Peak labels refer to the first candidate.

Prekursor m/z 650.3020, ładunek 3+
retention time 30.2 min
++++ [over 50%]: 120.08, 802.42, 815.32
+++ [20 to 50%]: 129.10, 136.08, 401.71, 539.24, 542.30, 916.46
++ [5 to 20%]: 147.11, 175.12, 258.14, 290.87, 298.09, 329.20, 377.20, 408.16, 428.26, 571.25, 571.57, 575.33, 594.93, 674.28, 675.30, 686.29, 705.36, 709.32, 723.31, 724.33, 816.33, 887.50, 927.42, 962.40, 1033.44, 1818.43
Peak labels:
175.12	y1
329.20	y3
428.26	y4
542.30	y5
705.36	y6
802.42	y7
401.71	y7++
916.46	y8
571.25	b5
686.29	b6
815.32	b7
408.16	b7++
962.40	b8
1033.44	b9
120.08	immonium F
136.08	immonium Y
Suggested sequence: QRGNDDEFANPYNVGPR (very strong, 99%)
PTMs: none; Calculated monoisotopic mass: 1947.8824 Da; Bonds covered: 11 of 16; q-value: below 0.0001; Protein: Transcription termination factor 2 (CELE_T23H2.3, P91494); Species: Caenorhabditis elegans; Observed mass: 1947.884 Da; Order not shown by the fragments: Q1-D5, G15-P16

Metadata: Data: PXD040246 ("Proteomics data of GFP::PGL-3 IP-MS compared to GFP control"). Species: Caenorhabditis elegans. The sample: material: embryos; treatment: heat stress (26 °C); extract: GFP-Trap immunoprecipitation. The proteins underwent trypsin digestion. Instrument used: Orbitrap Exploris 480. Fragmentation used: HCD.